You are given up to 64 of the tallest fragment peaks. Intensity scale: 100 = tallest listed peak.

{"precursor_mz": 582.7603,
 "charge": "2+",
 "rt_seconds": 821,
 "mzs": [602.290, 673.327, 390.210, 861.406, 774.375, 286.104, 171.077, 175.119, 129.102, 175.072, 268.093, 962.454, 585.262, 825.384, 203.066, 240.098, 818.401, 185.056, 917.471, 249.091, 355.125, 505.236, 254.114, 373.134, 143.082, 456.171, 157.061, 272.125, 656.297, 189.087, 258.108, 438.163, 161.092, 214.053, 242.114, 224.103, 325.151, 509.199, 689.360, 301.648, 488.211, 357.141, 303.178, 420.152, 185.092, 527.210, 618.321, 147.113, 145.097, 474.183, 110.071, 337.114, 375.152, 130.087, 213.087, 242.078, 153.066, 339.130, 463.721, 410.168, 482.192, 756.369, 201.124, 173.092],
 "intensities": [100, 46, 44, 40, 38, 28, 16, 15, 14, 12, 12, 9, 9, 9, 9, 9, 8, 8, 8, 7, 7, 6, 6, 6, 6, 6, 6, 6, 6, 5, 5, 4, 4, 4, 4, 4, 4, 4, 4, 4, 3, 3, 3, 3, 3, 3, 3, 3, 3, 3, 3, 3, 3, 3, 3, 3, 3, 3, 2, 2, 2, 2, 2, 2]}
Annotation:
| m/z | ion |
|---|---|
| 175.119 | y1 +R |
| 303.178 | y2 +Q |
| 390.210 | y3 +S |
| 505.236 | y4 +D |
| 602.290 | y5 +P |
| 301.648 | y5 2+ |
| 673.327 | y6 +A |
| 774.375 | y7 +T |
| 861.406 | y8 +S |
| 962.454 | y9 +T |
| 203.066 | b2 +DS |
| 488.211 | y4-NH3 |
| 585.262 | y5-NH3 |
| 656.297 | y6-NH3 |
| 756.369 | y7-H2O |
| 185.056 | b2-H2O |
| 286.104 | b3-H2O |
| 373.134 | b4-H2O |
| 474.183 | b5-H2O |
| 175.072 | a2 |
| 145.097 | internal-TA-CO |
| 161.092 | internal-ST-CO |
| 171.077 | internal-ST-H2O |
| 173.092 | internal-TA |
| 185.092 | internal-PD-CO |
| 189.087 | internal-ST |
| 213.087 | internal-PD |
Proposed peptides:
1. DSTSTAPDSQR (confidence 99%)
PTMs: none
Formula: C44H73N15O22
Matched intensity: 71%
Protein match: Protein bassoon (BSN, Q9UPA5)
Protein positions: 3243-3253
Precursor neutral mass: 1163.506 Da
Residues whose order the peaks leave open: D1-S2

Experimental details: Sample from Homo sapiens. Digestion protease: trypsin. Method used for fragmentation: HCD.